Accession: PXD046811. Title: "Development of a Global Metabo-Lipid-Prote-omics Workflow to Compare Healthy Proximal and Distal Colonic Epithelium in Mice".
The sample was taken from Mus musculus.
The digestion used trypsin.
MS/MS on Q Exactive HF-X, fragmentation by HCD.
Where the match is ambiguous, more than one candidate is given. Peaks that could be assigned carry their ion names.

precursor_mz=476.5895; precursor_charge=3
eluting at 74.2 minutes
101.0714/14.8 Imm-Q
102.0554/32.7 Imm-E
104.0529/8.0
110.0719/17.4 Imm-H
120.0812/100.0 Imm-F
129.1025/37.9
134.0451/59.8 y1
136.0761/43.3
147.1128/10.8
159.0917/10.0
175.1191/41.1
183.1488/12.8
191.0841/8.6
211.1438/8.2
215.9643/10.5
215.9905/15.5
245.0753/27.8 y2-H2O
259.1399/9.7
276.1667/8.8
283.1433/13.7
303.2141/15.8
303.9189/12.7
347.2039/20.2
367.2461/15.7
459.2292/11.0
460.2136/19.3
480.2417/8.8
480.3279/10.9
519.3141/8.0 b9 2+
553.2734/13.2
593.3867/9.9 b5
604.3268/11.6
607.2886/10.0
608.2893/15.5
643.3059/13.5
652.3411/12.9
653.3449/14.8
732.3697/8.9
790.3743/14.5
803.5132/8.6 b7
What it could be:
#1 LKTHLPIFSQED	90%
Mass error: +0.7 ppm | Share of listed intensity explained: 37% | Bonds covered: 4 of 11 | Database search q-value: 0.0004 | Taxon: Mus musculus